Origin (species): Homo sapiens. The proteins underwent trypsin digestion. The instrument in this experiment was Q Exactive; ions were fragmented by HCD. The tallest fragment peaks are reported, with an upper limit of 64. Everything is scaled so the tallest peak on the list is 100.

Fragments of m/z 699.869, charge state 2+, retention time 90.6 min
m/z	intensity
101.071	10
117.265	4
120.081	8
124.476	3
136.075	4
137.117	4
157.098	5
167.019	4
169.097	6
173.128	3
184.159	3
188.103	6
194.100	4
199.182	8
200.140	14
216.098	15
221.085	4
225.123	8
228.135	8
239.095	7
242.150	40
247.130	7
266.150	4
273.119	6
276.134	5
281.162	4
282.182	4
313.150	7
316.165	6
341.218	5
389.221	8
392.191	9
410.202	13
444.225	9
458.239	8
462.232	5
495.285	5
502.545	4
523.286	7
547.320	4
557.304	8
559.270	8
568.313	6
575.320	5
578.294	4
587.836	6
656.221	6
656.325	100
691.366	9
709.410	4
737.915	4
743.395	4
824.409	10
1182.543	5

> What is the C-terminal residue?
Residue: aspartate (D).

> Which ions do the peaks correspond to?
656.325 y6; 242.150 b2; 216.098 internal-SQ; 410.202 internal-PPSQ; 101.071 imm Q; 824.409 y8; 691.366 precursor-NH3^2; 389.221 b3; 120.081 imm F; 559.270 y5; 557.304 b5-H2O; 458.239 b4-H2O; 225.123 b2-NH3; 247.130 y2; 313.150 internal-PSQ; 523.286 internal-PPSQL; 169.097 internal-PA; 188.103 internal-SQ-CO; 276.134 internal-QF; 462.232 internal-QFSV; 575.320 b5; 743.395 b7; 547.320 a5; 578.294 internal-PAPPSQ; 266.150 internal-PAP

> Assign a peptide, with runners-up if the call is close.
IQFSVPAPPSQLD
Probability correct: 0.99

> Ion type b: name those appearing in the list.
b2, b3, b5 and b7.

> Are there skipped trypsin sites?
Count: 0.

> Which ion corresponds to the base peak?
m/z 656.325 represents y6, namely the last 6 residues (PPSQLD), charge 1+.